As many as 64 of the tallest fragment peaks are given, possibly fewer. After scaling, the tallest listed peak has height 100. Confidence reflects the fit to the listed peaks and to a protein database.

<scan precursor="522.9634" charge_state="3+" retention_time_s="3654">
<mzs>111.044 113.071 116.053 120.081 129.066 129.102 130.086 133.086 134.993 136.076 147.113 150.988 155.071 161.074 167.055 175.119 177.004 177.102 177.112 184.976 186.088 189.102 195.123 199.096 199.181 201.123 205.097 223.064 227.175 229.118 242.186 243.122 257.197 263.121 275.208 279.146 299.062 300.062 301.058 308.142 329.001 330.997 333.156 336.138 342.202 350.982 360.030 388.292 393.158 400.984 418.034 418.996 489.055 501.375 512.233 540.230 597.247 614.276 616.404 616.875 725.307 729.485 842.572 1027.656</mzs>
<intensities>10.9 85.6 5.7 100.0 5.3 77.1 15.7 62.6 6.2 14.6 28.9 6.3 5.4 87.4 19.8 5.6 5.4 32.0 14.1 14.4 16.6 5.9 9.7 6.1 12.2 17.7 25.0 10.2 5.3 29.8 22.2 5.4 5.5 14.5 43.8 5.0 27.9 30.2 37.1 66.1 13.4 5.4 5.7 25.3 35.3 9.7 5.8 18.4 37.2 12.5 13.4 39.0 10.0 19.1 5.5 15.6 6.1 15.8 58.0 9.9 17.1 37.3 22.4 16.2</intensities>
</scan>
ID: [Carbamidomethyl]-MFGFGQLIDILKK
Assignment confidence: 0.70
Measured neutral mass: 1565.868 Da
Peak annotations: 120.081 [imm. F] | 161.074 [a(1)] | 129.102 [y(1)-H2O] | 308.142 [a(2)] | 616.404 [y(5)] | 275.208 [y(2)] | 729.485 [y(6)] | 393.158 [b(3)] | 342.202 [int. LID] | 177.102 [int. FG-CO] | 229.118 [int. ID] | 147.113 [y(1)] | 336.138 [b(2)] | 205.097 [int. FG] | 842.572 [y(7)] | 242.186 [int. LK] | 501.375 [y(4)] | 388.292 [y(3)] | 201.123 [int. ID-CO] | 725.307 [b(6)] | 186.088 [int. GQ] | 1027.656 [y(9)] | 130.086 [y(1)-NH3] | 540.230 [b(4)] | 199.181 [int. LI-CO] | 597.247 [b(5)] | 333.156 [int. FGQ] | 257.197 [y(2)-H2O] | 512.233 [a(4)] | 227.175 [int. LI]

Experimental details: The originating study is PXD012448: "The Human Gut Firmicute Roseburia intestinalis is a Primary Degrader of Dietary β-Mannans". The sample was obtained from Roseburia intestinalis L1-82. The sample: strain: L1-82; genome: PRJNA30005; medium: YCFA with 0.5% glucose; time: mid-exponential phase. The digestion used trypsin. The fragmentation method was HCD, and the measurements were made on Q Exactive.